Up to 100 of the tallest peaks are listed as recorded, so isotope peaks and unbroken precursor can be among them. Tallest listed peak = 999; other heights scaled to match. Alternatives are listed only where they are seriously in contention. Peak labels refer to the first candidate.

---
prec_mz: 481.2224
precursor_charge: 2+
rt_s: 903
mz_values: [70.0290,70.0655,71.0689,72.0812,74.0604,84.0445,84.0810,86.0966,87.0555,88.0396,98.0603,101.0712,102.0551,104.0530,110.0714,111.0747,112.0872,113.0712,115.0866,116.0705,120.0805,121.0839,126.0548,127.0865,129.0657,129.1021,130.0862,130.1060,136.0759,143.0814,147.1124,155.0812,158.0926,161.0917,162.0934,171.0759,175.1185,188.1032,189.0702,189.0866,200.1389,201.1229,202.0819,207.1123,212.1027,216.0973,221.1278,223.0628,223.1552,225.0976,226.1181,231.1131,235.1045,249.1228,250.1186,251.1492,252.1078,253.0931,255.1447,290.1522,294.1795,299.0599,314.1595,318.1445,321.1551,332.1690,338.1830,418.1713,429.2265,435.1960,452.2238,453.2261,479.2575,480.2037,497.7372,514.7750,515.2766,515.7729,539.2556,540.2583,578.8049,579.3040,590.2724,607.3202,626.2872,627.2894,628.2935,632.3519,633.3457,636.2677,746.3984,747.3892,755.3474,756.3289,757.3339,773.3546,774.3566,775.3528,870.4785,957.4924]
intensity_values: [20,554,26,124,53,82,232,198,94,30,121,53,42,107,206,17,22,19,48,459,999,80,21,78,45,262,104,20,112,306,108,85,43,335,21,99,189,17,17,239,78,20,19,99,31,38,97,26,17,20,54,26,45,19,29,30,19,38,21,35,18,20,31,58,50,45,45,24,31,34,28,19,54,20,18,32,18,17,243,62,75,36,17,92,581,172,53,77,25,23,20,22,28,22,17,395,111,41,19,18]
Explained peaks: [(175.1185, "y1"), (338.1830, "y2"), (452.2238, "y3"), (539.2556, "y4"), (626.2872, "y5"), (773.3546, "y6"), (189.0866, "b2"), (158.0926, "y1-17"), (321.1551, "y2-17"), (435.1960, "y3-17"), (755.3474, "y6-18"), (756.3289, "y6-17"), (171.0759, "b2-18"), (318.1445, "b3-18"), (161.0917, "a2"), (202.0819, "internal SN"), (221.1278, "internal TF-28"), (231.1131, "internal TF-18"), (249.1228, "internal TF"), (74.0604, "Imm-T"), (87.0555, "Imm-N"), (112.0872, "Imm-R-17"), (120.0805, "Imm-F"), (136.0759, "Imm-Y"), (121.0839, "Imm-F+i"), (162.0934, "a2+i"), (540.2583, "y4+i"), (627.2894, "y5+i"), (628.2935, "y5+2i"), (757.3339, "y6-17+i"), (774.3566, "y6+i"), (775.3528, "y6+2i")]
Proposed peptide: STFSSNYR
Confidence: near certain, 99%
PTMs: none
Calculated monoisotopic mass: 960.4301 Da
Error: +0.1 ppm
Bond coverage: 6 of 7
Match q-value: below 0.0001

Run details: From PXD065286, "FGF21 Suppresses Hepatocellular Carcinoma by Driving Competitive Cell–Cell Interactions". Species sampled: Canis lupus familiaris. Sample conditions: strain: MDCK; material: cells; genotype: FLAG-tagged ASK1 stable expression with tetracycline-inducible Scrib shRNA; extract: biotin switch, anti-FLAG immunoprecipitation of ASK1, trypsin digest. The enzyme used for digestion was trypsin. Tandem mass spectra were obtained on Q Exactive.